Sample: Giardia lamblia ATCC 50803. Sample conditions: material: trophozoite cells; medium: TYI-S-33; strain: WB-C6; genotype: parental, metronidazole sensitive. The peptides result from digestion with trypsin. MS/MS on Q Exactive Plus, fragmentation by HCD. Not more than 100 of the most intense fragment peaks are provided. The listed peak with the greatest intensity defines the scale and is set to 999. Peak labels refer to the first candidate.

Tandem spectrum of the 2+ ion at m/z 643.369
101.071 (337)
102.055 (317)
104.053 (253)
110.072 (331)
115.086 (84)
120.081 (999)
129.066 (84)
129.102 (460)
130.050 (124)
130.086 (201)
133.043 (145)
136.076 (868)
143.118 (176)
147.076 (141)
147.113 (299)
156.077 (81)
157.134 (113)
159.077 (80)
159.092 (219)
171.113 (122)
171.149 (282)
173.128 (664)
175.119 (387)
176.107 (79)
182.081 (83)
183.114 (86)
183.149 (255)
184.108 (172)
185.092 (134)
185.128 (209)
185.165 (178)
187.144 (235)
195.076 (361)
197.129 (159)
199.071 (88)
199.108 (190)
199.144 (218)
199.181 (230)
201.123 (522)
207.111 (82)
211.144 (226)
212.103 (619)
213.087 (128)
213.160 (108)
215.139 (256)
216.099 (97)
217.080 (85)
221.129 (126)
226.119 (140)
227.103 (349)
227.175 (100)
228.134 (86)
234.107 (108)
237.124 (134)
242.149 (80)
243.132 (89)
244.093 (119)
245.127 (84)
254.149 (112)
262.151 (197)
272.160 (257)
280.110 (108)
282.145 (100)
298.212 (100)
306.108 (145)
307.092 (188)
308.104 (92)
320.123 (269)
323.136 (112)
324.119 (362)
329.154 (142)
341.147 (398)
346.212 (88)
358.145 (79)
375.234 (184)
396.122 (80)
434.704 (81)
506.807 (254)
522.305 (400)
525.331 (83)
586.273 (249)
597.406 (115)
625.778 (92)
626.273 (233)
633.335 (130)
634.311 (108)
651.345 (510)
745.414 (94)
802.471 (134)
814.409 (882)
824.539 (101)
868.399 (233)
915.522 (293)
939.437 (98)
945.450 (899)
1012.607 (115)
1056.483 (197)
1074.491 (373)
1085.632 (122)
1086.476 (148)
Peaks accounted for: imm. Q 101.071 | imm. E 102.055 | y1-H2O 129.102 | y1-NH3 130.086 | y1 147.113 | a2 173.128 | b2-H2O 183.114 | b2 201.123 | b3-H2O 254.149 | b3 272.160 | y6 745.414 | y8 915.522 | y10 1085.632
Peptide matches:
1) TVAVGIIQEIDK [high]
Elemental formula: C57H100N14O19 | Calculated monoisotopic mass: 1284.7289 Da | Matched intensity: 17% | Observed mass: 1284.723 Da | Residues whose order the peaks leave open: T1-V2, G5-I6, I7-D11